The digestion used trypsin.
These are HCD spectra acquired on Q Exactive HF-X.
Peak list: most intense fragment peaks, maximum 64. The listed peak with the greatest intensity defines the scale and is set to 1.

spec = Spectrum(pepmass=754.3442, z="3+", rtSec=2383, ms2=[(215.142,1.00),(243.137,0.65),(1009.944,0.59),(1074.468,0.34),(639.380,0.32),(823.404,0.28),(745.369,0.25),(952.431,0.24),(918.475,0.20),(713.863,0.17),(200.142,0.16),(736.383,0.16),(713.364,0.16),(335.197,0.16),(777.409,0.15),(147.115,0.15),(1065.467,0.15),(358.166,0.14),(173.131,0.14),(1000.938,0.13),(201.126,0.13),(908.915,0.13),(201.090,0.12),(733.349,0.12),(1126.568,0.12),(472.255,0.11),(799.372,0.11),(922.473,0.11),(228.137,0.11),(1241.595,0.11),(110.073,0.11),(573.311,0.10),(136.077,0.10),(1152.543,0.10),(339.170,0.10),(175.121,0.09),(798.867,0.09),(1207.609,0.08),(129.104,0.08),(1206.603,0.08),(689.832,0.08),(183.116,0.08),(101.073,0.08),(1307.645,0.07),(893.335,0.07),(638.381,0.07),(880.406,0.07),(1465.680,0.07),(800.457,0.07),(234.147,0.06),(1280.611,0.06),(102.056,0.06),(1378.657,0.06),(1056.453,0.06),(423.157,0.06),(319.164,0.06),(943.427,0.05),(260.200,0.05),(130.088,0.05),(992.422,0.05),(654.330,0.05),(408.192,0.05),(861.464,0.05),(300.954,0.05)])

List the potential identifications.
IEDSGYMSHDGFVSYTHTSK
Confidence: 0.99

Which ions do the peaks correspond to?
215.142: a2, 243.137: b2, 1009.944: y18 2+, 1074.468: y19 2+, 823.404: y7, 952.431: y17 2+, 335.197: y3, 147.115: y1, 1065.467: y19-H2O 2+, 358.166: b3, 1000.938: y18-H2O 2+, 908.915: y16 2+, 733.349: y13 2+, 1126.568: y10, 472.255: y4, 799.372: y14 2+ 13C, 922.473: y8, 1241.595: y11, 110.073: imm(H), 573.311: y5, 136.077: imm(Y), 798.867: y14 2+, 129.104: y1-H2O, 689.832: y12 2+, 880.406: y15 2+, 1465.680: y13, 234.147: y2, 102.056: imm(E), 1378.657: y12, 423.157: int DSGY, 943.427: y17-H2O 2+, 130.088: y1-NH3

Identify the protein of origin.
Aminopeptidase P family protein (KII88_07060, A0AB35G0I1, Leuconostoc gelidum), residues 341 to 360; it is shared, with other genes numbering 1.

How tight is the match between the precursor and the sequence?
Referenced to the computed m/z of 754.3320, the error is +16.1 ppm.